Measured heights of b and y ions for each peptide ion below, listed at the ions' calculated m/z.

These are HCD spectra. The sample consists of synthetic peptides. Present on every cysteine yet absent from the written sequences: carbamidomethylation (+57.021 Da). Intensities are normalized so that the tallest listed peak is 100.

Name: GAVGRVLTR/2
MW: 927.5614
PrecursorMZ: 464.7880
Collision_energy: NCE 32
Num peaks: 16
129.066 22 b2+
175.119 100 y1+
228.134 14 b3+
276.167 17 y2+
285.156 3 b4+
322.714 3 y5++
351.224 8 y6++
389.251 21 y3+
400.759 10 y7++
436.277 5 y8++
441.257 21 b5+
488.319 38 y4+
540.325 11 b6+
653.409 33 b7+
701.442 5 y6+
754.457 43 b8+

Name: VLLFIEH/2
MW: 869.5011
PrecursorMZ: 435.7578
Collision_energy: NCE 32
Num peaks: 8
156.077 100 y1+
213.160 52 b2+
285.119 59 y2+
326.244 2 b3+
398.203 38 y3+
545.272 45 y4+
658.356 47 y5+
771.440 11 y6+

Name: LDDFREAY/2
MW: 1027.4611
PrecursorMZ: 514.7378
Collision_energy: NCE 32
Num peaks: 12
182.081 34 y1+
229.118 18 b2+
253.118 4 y2+
344.145 6 b3+
388.682 1 b6++
538.262 9 y4+
647.315 3 b5+
685.330 69 y5+
776.357 7 b6+
800.357 82 y6+
847.394 13 b7+
915.384 100 y7+

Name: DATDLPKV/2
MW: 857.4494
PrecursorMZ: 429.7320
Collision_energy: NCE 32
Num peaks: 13
118.086 8 y1+
187.071 35 b2+
246.181 21 y2+
288.119 5 b3+
336.700 2 y6++
343.234 100 y3+
371.193 3 b7++
403.146 3 b4+
456.318 24 y4+
571.345 20 y5+
672.393 28 y6+
741.378 1 b7+
743.430 1 y7+